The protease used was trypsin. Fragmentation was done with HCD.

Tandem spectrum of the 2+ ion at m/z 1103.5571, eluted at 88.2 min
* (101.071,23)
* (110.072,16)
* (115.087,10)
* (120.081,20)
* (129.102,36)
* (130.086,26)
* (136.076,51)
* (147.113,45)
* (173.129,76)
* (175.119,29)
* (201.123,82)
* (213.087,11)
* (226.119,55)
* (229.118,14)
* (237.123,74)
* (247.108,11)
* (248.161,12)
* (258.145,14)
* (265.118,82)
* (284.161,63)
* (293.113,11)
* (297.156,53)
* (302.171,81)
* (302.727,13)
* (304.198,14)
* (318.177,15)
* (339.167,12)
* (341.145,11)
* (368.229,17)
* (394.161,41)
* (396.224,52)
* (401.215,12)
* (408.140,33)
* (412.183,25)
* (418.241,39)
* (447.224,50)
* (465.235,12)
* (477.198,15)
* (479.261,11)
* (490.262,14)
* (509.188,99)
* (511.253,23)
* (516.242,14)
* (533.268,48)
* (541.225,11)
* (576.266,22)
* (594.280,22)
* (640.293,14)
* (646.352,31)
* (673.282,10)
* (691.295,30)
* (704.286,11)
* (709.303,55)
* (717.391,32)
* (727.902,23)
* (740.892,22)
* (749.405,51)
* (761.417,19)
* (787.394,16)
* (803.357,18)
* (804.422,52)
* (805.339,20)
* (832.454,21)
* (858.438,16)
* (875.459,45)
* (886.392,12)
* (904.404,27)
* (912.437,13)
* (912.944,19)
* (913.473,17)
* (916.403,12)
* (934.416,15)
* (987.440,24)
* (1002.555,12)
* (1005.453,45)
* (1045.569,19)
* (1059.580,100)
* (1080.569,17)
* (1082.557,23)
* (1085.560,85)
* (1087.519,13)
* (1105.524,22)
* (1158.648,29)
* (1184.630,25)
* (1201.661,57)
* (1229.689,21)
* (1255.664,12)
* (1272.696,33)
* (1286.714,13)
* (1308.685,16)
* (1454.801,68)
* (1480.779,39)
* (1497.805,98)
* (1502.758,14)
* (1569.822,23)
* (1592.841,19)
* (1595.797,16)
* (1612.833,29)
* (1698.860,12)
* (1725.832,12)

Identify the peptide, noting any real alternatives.
1. TVTYEDPQAVGGLASALDN[+0.9840]RK (confidence 95%)
2. TVTYEDPQAVGGLASALDNR[+0.9840]K (confidence 5%)
These differ only in where the modification sits.

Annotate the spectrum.
- 101.071: imm Q
- 129.102: y1-H2O
- 130.086: y1-NH3
- 136.076: imm Y
- 147.113: y1
- 173.129: a2
- 201.123: b2
- 213.087: int. DP
- 226.119: int. PQ
- 229.118: int. LD
- 237.123: int. TY-CO
- 247.108: int. TY-H2O
- 265.118: int. TY
- 284.161: b3-H2O
- 293.113: int. YE
- 297.156: int. PQA
- 302.171: b3
- 341.145: int. DPQ
- 394.161: int. TYE
- 396.224: int. PQAV
- 401.215: y3-NH3
- 408.140: int. YED
- 412.183: int. DPQA
- 418.241: y3
- 447.224: b4-H2O
- 465.235: b4
- 509.188: int. TYED
- 516.242: y4-NH3
- 533.268: y4
- 576.266: b5-H2O
- 594.280: b5
- 646.352: y5
- 691.295: b6-H2O
- 709.303: b6
- 717.391: y6
- 740.892: y15-NH3(2+)
- 749.405: y15(2+)
- 787.394: y7-NH3
- 804.422: y7
- 858.438: y8-NH3
- 875.459: y8
- 916.403: b8-H2O
- 934.416: b8
- 987.440: b9-H2O
- 1005.453: b9
- 1045.569: y10
- 1085.560: y11-NH3
- 1184.630: y12-NH3
- 1201.661: y12
- 1255.664: y13-NH3
- 1272.696: y13
- 1480.779: y15-NH3
- 1497.805: y15
- 1595.797: y16-NH3
- 1612.833: y16

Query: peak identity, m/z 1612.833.
The peak at m/z 1612.833 belongs to y16, i.e. the last 16 residues (DPQAVGGLASALDNRK), charge 1+.